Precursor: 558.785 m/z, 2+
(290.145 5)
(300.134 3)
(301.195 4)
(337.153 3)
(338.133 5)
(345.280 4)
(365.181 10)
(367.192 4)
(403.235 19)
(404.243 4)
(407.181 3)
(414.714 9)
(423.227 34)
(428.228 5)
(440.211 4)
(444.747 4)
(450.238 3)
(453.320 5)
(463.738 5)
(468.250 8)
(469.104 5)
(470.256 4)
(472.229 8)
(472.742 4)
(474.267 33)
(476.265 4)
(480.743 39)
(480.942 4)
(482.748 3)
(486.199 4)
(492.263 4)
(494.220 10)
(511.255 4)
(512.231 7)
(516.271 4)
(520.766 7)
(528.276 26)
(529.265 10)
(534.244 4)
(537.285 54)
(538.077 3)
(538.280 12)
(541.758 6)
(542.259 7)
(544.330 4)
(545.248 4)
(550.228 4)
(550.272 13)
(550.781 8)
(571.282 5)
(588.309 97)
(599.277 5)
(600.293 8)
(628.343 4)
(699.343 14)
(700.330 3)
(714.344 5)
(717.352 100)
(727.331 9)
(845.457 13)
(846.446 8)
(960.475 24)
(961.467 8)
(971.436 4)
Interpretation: (+43.01)-LDKENALDR
Confidence: toss-up
Runners-up: (+43.01)-LDKENAIDR [toss-up]
Mass alone cannot separate the I and L versions.
Explained peaks under the best match:
290.145 → y2
403.235 → y3
414.714 → y7-NH3++
423.227 → y7++
472.229 → y8-NH3++
474.267 → y4
480.743 → y8++
511.255 → b4-H2O
512.231 → b4-NH3
529.265 → b4
550.272 → parent-NH3++
571.282 → y5-NH3
588.309 → y5
699.343 → y6-H2O
700.330 → y6-NH3
714.344 → b6
717.352 → y6
845.457 → y7
960.475 → y8

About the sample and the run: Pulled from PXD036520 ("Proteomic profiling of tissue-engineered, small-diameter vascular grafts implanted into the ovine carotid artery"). The biological source of the sample is Ovis aries. Digest: trypsin. The instrument was timsTOF Pro.